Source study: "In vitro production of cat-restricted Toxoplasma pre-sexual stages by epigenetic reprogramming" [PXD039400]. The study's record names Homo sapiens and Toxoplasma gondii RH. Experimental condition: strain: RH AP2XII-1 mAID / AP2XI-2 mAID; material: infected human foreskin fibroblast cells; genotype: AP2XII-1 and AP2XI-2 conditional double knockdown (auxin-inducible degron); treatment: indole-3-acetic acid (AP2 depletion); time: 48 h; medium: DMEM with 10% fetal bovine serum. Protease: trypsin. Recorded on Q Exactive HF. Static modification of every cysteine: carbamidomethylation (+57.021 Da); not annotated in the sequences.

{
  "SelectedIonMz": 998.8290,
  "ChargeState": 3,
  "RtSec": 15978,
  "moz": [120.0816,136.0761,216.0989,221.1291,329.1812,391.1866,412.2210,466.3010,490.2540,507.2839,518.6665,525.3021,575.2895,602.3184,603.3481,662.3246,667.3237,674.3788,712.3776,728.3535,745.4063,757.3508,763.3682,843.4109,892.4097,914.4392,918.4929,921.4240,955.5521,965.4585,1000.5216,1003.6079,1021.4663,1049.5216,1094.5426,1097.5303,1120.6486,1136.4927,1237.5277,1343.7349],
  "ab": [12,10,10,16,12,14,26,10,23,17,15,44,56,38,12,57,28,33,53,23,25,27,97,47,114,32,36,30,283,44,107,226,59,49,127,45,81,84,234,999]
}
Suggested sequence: LLSLLAHPFQFANASFTDEETSGGGAASR
Confidence in the match: 0.90
Modified residues: none
Molecular formula: C132H200N36O44
Calculated monoisotopic mass: 2993.4519 Da
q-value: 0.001
Protein match: RAP domain-containing protein (TGRH88_010330, A0A7J6K9A0)
Protein's organism: Toxoplasma gondii
Observed mass: 2993.465 Da
Residues the ladder does not order: L1-Q10, F11-F16, G23-R29
Peaks accounted for: 120.0816 imm. F; 575.2895 y7; 662.3246 y8; 763.3682 y9; 892.4097 y10; 1021.4663 y11; 1120.6486 b10; 1136.4927 y12; 1237.5277 y13